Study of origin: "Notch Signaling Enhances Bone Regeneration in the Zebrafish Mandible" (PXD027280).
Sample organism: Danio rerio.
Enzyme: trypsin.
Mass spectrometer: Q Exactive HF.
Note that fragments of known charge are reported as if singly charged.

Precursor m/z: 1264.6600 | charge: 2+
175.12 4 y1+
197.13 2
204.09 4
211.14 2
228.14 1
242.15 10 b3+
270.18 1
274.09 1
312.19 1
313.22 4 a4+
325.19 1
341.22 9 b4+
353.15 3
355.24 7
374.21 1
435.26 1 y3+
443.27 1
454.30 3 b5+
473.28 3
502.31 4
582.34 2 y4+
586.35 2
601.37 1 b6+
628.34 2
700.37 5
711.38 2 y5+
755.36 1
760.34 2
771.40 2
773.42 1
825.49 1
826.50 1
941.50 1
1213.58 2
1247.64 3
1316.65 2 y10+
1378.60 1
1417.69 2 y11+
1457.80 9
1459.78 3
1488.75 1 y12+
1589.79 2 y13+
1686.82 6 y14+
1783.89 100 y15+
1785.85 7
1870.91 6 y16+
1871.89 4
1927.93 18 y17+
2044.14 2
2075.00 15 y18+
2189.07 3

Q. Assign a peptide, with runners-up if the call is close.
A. VAAVIFGSPPTATYEEALEFFLR (99%)

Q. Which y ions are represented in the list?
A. y1, y3, y4, y5, y10, y11, y12, y13, y14, y15, y16, y17 and y18.

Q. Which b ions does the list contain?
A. b3, b4, b5 and b6.